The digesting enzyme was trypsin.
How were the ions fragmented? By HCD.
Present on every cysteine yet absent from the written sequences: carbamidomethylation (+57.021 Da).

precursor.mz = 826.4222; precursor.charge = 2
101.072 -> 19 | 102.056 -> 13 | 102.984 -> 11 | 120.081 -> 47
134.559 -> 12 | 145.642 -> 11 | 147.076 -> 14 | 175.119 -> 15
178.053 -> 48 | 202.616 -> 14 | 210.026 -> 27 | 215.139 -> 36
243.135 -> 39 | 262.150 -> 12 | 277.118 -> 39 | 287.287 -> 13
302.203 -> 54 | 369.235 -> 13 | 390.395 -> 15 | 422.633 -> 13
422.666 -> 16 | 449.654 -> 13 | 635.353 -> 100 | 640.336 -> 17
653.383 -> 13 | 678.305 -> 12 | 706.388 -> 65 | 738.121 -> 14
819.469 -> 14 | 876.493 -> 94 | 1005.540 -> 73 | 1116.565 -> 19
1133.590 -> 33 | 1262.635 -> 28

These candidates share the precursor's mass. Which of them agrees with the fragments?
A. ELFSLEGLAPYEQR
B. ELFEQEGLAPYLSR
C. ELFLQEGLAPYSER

(B)

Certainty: 99%
Explained peaks:
- y5, 635.353
- y8, 876.493
- y9, 1005.540
- y6, 706.388
- F immonium, 120.081
- internal FE, 277.118
- b2, 243.135
- a2, 215.139
- y10, 1133.590
- y11, 1262.635
- y10-NH3, 1116.565
- Q immonium, 101.072
- y1, 175.119
- y7, 819.469
- a1, 102.056
- y2, 262.150